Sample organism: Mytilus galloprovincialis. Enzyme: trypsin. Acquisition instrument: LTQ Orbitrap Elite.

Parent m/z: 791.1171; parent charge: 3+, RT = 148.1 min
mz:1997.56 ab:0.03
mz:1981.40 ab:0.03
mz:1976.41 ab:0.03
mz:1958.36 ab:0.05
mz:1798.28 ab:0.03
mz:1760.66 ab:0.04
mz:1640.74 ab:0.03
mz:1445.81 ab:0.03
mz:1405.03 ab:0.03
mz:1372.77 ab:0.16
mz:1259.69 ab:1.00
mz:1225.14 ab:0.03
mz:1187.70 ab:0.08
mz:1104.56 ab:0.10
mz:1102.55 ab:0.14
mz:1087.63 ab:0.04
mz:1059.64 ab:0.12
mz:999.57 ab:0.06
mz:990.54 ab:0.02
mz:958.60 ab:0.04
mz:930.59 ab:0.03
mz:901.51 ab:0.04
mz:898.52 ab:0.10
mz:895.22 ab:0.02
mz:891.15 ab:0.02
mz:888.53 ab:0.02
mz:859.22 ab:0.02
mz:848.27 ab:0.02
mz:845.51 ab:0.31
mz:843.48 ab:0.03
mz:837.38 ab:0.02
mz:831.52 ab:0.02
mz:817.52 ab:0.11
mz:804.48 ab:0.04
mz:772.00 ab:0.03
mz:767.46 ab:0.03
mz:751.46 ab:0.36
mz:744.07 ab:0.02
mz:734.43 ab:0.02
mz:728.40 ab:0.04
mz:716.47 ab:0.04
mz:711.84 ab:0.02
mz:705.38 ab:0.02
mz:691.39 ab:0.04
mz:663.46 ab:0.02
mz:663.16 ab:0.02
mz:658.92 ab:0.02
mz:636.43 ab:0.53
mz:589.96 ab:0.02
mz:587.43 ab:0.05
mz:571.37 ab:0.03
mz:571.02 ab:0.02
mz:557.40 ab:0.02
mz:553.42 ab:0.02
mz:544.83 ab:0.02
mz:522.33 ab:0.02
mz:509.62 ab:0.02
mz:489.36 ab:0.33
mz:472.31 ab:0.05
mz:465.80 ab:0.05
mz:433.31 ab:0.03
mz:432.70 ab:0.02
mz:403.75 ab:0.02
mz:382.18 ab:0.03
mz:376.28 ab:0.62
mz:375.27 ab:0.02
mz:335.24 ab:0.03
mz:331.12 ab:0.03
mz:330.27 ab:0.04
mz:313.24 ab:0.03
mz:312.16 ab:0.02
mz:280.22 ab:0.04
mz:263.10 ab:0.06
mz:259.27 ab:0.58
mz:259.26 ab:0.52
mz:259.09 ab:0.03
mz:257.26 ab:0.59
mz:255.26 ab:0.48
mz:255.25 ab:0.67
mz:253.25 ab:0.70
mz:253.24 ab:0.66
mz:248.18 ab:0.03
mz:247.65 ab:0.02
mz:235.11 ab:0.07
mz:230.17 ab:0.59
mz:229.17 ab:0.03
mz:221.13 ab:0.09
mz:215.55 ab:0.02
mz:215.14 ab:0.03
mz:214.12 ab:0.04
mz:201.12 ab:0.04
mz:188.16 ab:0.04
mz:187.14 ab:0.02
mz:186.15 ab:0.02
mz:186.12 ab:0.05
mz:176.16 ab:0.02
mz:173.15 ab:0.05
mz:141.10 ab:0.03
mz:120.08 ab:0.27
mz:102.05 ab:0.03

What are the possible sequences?
[+229.1629]-K[+229.1629]EEIEGDLTFN[+0.9840]FIK[+229.1629]
Est. probability: 99%

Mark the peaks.
mz,ion
102.05,imm E
120.08,imm F
230.17,whole tag
376.28,y1
489.36,y2
509.62,y11^3
587.43,b1
636.43,y3
716.47,b2
728.40,b9-H2O^2
734.43,y4-NH3
751.46,y4
817.52,a3
845.51,b3
898.52,y5
958.60,b4
999.57,y6
1059.64,a5
1087.63,b5
1259.69,b7
1372.77,b8